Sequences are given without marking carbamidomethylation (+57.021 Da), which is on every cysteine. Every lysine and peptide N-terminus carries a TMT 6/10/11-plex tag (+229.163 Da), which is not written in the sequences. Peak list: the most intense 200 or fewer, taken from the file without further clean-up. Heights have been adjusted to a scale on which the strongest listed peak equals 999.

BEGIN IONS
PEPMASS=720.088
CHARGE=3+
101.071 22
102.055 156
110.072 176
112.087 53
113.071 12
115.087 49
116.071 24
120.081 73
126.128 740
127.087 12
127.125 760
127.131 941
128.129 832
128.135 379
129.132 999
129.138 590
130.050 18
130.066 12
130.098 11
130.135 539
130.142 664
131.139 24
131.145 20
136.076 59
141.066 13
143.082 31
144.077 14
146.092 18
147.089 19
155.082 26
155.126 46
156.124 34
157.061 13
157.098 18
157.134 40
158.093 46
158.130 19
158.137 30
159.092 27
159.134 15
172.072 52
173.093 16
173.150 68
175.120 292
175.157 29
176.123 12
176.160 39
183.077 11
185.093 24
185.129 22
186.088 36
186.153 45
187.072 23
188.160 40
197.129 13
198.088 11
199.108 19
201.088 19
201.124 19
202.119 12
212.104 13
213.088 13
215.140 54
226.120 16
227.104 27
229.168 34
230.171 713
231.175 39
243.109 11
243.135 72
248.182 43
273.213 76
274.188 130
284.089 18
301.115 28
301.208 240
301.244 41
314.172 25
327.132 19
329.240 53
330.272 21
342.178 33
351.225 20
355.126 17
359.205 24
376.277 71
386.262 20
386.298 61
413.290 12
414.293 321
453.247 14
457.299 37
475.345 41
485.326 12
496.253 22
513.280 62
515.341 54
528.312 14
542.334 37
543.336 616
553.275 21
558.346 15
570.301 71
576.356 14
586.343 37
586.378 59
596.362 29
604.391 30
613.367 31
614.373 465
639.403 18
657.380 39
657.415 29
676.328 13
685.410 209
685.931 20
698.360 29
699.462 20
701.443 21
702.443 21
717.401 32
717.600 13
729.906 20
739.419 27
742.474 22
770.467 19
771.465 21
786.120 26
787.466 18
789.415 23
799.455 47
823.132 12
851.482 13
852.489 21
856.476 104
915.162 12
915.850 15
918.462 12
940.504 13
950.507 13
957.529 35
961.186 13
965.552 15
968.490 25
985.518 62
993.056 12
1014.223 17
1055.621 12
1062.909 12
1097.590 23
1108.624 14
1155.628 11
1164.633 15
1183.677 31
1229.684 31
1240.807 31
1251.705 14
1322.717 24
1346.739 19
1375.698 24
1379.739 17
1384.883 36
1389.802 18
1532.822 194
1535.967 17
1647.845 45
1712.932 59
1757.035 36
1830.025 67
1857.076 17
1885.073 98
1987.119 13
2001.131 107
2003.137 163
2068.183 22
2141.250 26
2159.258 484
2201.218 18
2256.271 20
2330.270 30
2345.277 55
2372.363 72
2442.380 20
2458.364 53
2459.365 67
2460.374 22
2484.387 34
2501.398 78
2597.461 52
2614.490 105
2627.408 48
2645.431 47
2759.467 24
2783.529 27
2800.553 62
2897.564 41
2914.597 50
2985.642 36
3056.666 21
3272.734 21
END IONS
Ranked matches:
1) VQEAILKELGSEEVR 90%
Mods: only the fixed ones; Calculated monoisotopic mass: 2157.2411 Da; Protein match: Zinc finger and BTB domain-containing protein 14 (ZBTB14, O43829); Residues: 197-211; Taxon: Homo sapiens; Observed mass: 2157.242 Da; Order not shown by the fragments: L6-K7, G10-E12
What each peak is: 175.12 y1 +R; 274.19 y2 +V; 202.12 y3(2+) +E; 676.33 y6 +GSE; 789.42 y7 +L; 918.46 y8 +E; 851.48 y13(2+); 1830.03 y14 +Q; 329.24 b1 +V; 457.30 b2 +Q; 586.34 b3 +E; 657.38 b4 +A; 770.47 b5 +I; 1240.81 b7 +LK; 1885.07 b13; 158.09 y1-17; 301.24 a1; 558.35 a3; 742.47 a5; 1857.08 a13; 101.07 imm. Q; 102.06 imm. E; 112.09 imm. R-17; 230.17 tag ion; 126.13 tag reporter; 127.13 tag reporter; 127.13 tag reporter; 128.13 tag reporter; 128.14 tag reporter; 129.13 tag reporter; 129.14 tag reporter; 130.14 tag reporter; 130.14 tag reporter; 131.14 tag reporter; 131.15 tag reporter; 176.12 y1 iso1; 231.18 tag ion iso1

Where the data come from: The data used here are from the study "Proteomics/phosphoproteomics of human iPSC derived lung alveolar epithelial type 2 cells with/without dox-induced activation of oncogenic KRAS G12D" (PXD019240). Sample: Homo sapiens. Sample details: strain: iPSC line with NKX2-1 GFP and SFTPC tdTomato reporters; material: iPSC-derived alveolar epithelial type 2 cells; genotype: doxycycline-inducible KRAS G12D in AAVS1; extract: whole proteome; tmt mix: doxycycline vs vehicle. Digestion: trypsin. MS/MS acquired on Q Exactive HF-X. Peaks come from MaxQuant's processed lists, in which most multiply charged fragments are given as 1+.